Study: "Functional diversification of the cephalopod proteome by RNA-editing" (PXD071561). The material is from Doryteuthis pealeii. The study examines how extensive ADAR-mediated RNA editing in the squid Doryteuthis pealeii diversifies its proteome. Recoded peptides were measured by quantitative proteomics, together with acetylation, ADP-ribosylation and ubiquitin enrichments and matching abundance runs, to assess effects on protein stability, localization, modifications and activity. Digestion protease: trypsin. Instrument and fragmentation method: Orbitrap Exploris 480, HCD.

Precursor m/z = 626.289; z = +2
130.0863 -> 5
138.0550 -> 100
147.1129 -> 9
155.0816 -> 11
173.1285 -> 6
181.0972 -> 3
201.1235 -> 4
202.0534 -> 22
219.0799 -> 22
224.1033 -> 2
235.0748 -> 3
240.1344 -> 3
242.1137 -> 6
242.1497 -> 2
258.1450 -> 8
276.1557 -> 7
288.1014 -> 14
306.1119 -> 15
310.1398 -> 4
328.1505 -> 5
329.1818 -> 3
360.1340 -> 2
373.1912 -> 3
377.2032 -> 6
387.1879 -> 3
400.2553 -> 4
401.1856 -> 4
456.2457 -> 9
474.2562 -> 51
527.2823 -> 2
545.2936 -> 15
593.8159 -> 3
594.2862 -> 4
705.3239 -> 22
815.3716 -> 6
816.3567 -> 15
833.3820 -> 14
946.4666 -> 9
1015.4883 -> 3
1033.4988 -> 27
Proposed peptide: AM[Oxidation]SLQC[Carbamidomethyl]APTEK
ID confidence: 0.99
Calculated monoisotopic mass: 1250.5635 Da
Bond coverage: 9 of 10
Protein match: Neurofilament protein (NF220, Q25388)
Position in protein: 671-681
Order not shown by the fragments: A1-M2
Interpreted peaks: 130.0863 = y1-NH3; 147.1129 = y1; 155.0816 = b2-CH4SO; 173.1285 = int(SL-CO); 201.1235 = int(SL); 219.0799 = b2; 235.0748 = int(M[Oxidation]S); 242.1137 = b3-CH4SO; 242.1497 = int(LQ); 258.1450 = y2-H2O; 276.1557 = y2; 288.1014 = b3-H2O; 306.1119 = b3; 310.1398 = int(PTE-H2O); 328.1505 = int(PTE); 329.1818 = int(SLQ); 360.1340 = int(QC[Carbamidomethyl]A); 377.2032 = y3; 401.1856 = b4-H2O; 456.2457 = y4-H2O; 474.2562 = y4; 527.2823 = y5-H2O; 545.2936 = y5; 594.2862 = parent-CH4SO++; 705.3239 = y6; 815.3716 = y7-H2O; 816.3567 = y7-NH3; 833.3820 = y7; 946.4666 = y8; 1015.4883 = y9-H2O; 1033.4988 = y9